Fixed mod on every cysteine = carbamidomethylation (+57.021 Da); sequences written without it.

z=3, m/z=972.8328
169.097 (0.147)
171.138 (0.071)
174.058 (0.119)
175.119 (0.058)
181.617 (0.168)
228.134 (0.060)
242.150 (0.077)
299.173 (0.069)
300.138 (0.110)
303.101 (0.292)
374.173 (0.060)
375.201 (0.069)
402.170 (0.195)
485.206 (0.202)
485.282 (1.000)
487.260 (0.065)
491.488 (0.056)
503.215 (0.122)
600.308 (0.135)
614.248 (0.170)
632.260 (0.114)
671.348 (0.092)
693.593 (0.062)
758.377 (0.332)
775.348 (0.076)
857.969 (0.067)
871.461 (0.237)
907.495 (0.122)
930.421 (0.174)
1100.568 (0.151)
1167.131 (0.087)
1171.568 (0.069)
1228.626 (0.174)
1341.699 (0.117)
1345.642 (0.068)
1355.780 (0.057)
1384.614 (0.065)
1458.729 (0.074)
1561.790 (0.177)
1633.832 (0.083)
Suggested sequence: (ac)-MEVTEANLQLLAGYLQQTLSADPNVR
Conf.: 99%
Lower-ranked matches: none found
Mods: acetylation on the N-terminus
Molecular formula: C126H206N34O43S
Calculated mass: 2915.4699 Da
Precursor error: +2.3 ppm
Bond coverage: 17 of 25
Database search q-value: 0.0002
Species: Drosophila melanogaster
Precursor neutral mass: 2915.477 Da
Order taken from the database: A6-L8, Q9-L10, L11-A12, G13-Y14, Q17-T18, P23-V25
What each peak is:
169.097 (0.147) <?>
171.138 (0.071) <?>
174.058 (0.119) <b1>
175.119 (0.058) <y1>
181.617 (0.168) <?>
228.134 (0.060) <int. NL>
242.150 (0.077) <int. LQ>
299.173 (0.069) <int. ANL>
300.138 (0.110) <?>
303.101 (0.292) <b2>
374.173 (0.060) <a3>
375.201 (0.069) <?>
402.170 (0.195) <b3>
485.206 (0.202) <b4-18>
485.282 (1.000) <y4>
487.260 (0.065) <?>
491.488 (0.056) <?>
503.215 (0.122) <b4>
600.308 (0.135) <y5>
614.248 (0.170) <b5-18>
632.260 (0.114) <b5>
671.348 (0.092) <y6>
693.593 (0.062) <?>
758.377 (0.332) <y7>
775.348 (0.076) <?>
857.969 (0.067) <?>
871.461 (0.237) <y8>
907.495 (0.122) <?>
930.421 (0.174) <b8>
1100.568 (0.151) <y10>
1167.131 (0.087) <?>
1171.568 (0.069) <b10>
1228.626 (0.174) <y11>
1341.699 (0.117) <y12>
1345.642 (0.068) <?>
1355.780 (0.057) <?>
1384.614 (0.065) <?>
1458.729 (0.074) <?>
1561.790 (0.177) <y14>
1633.832 (0.083) <?>

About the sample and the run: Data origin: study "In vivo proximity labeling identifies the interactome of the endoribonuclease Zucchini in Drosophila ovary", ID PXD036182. Sample: Drosophila melanogaster. Experimental condition: material: ovary; genotype: transgenic Zucchini-TurboID; treatment: bait: Zucchini-TurboID; extract: streptavidin-enriched biotinylated peptides. Cleavage enzyme: trypsin. Measured on Orbitrap Eclipse (HCD).